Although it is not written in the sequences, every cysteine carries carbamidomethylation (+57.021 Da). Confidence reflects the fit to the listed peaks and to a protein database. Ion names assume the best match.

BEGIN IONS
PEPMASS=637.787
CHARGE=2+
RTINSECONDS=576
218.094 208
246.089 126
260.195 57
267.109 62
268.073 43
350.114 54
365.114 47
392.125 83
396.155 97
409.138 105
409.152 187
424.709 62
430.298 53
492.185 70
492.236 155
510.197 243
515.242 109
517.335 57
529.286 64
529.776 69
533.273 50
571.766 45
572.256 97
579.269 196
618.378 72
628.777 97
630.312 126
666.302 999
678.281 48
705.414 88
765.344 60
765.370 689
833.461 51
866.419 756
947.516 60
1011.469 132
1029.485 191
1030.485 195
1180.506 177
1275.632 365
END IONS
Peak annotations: y4 (492.236); y5 +S (579.269); y6 +S (666.302); y7 +V (765.370); y8 +T (866.419); y9 +Y (1029.485); y9^2 (515.242); b2 +NM (246.089); b3 +Y (409.152); b4 +T (510.197); y8-H2O^2 (424.709); y9-H2O (1011.469); y10-H2O^2 (571.766); y10-NH3^2 (572.256); b3-NH3 (392.125); b4-H2O (492.185); b6-H2O (678.281); a2 (218.094); precursor-H2O^2 (628.777); int(MYT) (396.155); y9 iso1 (1030.485)
Assignment: NMYTVSSTESR (confidence 0.99)
Intensity explained: 74%
Backbone bonds with an ion: 6 of 10
Measured neutral mass: 1273.559 Da
Stretches of unproven order: N1-M2, T8-R11

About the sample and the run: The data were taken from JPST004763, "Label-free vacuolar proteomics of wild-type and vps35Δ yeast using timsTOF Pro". Material from Saccharomyces cerevisiae was analysed. Vacuoles were isolated from wild-type and vps35 deletion Saccharomyces cerevisiae grown to stationary phase and analysed by label-free proteomics. The aim was to identify retromer cargoes that accumulate in vacuoles when the retromer subunit Vps35 is missing. The peptides result from digestion with trypsin. MS used: timsTOF Pro.